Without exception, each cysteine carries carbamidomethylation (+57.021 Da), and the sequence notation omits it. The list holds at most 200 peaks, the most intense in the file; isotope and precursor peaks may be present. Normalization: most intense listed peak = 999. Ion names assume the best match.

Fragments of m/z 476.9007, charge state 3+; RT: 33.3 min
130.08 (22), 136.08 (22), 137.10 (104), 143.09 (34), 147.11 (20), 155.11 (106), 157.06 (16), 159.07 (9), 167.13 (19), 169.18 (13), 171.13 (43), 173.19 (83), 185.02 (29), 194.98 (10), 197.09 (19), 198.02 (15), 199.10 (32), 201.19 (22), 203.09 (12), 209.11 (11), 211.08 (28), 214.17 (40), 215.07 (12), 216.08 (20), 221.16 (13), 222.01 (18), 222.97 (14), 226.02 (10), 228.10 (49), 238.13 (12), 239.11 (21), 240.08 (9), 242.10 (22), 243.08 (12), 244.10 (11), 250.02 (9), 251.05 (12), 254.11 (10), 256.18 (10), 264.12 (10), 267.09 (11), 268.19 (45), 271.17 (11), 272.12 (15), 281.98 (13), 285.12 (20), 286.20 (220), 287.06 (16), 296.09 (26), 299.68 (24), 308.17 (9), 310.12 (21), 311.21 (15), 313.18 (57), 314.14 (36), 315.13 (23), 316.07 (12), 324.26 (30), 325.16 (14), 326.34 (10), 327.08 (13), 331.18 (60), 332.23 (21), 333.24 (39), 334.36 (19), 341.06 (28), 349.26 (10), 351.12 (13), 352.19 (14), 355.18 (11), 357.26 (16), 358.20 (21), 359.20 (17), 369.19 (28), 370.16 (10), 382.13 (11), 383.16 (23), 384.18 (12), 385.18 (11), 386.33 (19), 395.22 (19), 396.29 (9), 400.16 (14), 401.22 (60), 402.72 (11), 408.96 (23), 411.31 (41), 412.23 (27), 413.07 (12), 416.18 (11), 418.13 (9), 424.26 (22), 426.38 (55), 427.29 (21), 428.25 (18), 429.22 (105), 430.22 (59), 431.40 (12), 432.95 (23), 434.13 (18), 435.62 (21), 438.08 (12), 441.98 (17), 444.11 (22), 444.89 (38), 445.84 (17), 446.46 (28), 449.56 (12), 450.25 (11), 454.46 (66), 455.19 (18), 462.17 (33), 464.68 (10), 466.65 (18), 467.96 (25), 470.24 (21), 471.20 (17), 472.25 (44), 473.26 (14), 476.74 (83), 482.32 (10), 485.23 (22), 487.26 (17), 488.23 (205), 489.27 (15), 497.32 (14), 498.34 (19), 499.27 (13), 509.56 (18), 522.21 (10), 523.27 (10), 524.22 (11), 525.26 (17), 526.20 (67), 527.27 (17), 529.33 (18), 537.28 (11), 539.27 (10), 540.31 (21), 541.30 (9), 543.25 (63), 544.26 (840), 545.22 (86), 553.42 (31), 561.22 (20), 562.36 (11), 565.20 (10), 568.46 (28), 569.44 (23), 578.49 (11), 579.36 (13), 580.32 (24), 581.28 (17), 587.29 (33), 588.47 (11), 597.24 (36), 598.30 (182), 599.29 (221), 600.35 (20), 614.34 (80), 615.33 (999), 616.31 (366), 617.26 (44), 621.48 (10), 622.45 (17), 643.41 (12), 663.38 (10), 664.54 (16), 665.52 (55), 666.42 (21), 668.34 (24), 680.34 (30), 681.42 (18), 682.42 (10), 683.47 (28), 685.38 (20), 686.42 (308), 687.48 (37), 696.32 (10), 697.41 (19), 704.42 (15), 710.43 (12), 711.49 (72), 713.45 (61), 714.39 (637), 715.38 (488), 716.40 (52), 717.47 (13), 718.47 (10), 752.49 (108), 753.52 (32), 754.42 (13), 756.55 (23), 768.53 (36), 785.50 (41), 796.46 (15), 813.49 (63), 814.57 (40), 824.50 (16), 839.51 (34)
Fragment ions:
y1 155.11
y2 286.20
y4 488.23
y5 616.31
b3 429.22
b4 544.26
b5 615.33
b6 714.39
b7 813.49
y1-H2O 137.10
y5-NH3 599.29
b5-NH3 or y5-H2O 598.30
y4 isotope 489.27
b4 isotope 545.22
y5-NH3 isotope 600.35
y5 isotope 617.26
Top hit: R[+10.0083]FDDAVVQSDMK[+8.0142], very high
Modifications: a heavy SILAC label on R1 and a heavy SILAC label on K12
Mass error: -2.2 ppm
Bond coverage: 8 of 11
Protein match: Heat shock cognate 71 kDa protein (HSPA8, P11142)

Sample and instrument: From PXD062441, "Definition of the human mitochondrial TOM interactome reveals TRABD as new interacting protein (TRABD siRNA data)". The material is from Homo sapiens. Sample conditions: strain: HEK293 Flp-In T-REx; material: whole cell lysate; medium: SILAC DMEM high glucose with 10% dialyzed FBS; time: 72 h after siRNA transfection; silac mix: TRABD siRNA versus non-targeting siRNA. Cleaved with trypsin. The spectra come from Orbitrap Ascend, and fragmentation was by HCD. Low-resolution MS/MS; allow 0.5 m/z on fragment masses.